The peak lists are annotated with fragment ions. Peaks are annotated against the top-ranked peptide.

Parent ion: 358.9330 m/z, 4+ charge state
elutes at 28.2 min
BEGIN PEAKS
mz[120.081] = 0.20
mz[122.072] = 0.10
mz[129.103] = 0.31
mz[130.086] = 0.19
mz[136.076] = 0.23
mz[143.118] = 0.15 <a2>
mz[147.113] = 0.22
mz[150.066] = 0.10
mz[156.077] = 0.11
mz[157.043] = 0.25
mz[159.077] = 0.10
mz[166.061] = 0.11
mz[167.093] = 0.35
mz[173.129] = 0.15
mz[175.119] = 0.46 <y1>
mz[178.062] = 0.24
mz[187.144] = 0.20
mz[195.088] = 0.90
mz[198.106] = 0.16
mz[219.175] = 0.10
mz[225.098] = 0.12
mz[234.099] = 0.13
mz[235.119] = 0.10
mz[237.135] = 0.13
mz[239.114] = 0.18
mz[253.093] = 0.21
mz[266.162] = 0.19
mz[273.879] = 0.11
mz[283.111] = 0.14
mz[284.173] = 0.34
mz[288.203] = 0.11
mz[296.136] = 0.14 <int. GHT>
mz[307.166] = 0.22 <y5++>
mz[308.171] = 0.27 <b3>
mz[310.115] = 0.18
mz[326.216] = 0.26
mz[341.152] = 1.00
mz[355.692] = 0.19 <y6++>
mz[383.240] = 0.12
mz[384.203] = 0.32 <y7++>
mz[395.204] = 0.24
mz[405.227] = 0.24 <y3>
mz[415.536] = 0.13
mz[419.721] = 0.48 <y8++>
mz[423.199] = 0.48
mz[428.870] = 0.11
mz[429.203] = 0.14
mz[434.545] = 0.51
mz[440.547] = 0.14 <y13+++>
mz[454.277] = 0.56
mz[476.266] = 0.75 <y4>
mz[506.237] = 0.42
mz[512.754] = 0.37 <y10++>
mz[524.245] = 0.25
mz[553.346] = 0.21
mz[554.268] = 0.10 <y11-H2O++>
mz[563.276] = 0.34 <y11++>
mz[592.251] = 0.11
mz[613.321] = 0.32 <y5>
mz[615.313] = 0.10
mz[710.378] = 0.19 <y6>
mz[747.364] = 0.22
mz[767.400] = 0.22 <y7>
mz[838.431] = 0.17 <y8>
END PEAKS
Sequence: LGHTGEAGPHAMVR
Estimated probability: 0.99
Other candidates: none
Molecular formula: C60H97N21O18S
Precursor error: -0.9 ppm
Protein's organism: Homo sapiens
Measured neutral mass: 1431.703 Da

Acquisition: The sample derives from Homo sapiens. Dissociation method: HCD.